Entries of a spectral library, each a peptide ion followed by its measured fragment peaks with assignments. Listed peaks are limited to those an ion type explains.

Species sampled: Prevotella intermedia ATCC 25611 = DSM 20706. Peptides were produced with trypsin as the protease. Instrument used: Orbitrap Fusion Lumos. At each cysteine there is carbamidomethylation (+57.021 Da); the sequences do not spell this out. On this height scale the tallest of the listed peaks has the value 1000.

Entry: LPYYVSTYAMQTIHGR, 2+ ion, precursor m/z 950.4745
136.08 193 [imm(Y)]
157.11 13 [y1-H2O]
175.12 53 [y1]
183.15 148 [a2]
211.14 249 [b2]
232.14 98 [y2]
233.13 145 [internal-PY-CO]
261.12 270 [internal-PY]
299.14 82 [internal-YY-CO]
327.13 88 [internal-YY]
352.17 31 [y3-NH3]
356.20 28 [b3-H2O]
369.20 149 [y3]
374.21 219 [b3]
424.19 502 [internal-PYY]
482.28 46 [y4]
509.28 163 [a4]
523.26 190 [internal-PYYV]
537.27 172 [b4]
583.33 85 [y5]
608.34 104 [a5]
610.29 32 [internal-PYYVS]
636.34 84 [b5]
711.33 22 [internal-PYYVST]
711.39 101 [y6]
763.87 29 [y13 2+]
842.43 172 [y7]
893.93 71 [y15 2+]
896.45 23 [y8-NH3]
913.47 318 [y8]
941.97 33 [precursor-NH3 2+]
1076.53 303 [y9]
1177.58 347 [y10]
1246.59 50 [y11-H2O]
1247.59 60 [y11-NH3]
1264.61 1000 [y11]
1346.65 48 [y12-NH3]
1363.68 503 [y12]
1400.66 20 [b12-H2O]
1509.73 32 [y13-NH3]
1526.74 271 [y13]
1689.80 215 [y14]
Confidence in the match: 0.99